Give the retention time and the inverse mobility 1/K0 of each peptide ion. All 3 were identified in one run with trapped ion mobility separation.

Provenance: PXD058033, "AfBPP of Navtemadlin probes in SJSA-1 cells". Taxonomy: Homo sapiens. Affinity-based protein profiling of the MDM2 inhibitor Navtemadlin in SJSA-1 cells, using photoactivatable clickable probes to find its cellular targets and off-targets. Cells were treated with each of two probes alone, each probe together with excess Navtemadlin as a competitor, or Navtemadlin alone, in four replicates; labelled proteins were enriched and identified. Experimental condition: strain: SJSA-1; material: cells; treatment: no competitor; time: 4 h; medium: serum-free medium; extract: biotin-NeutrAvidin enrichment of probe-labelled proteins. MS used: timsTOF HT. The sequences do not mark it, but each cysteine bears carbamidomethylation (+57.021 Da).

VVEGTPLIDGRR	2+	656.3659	7.6	1.005
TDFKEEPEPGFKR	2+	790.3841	6.4	1.056
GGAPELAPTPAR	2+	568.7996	6.8	0.910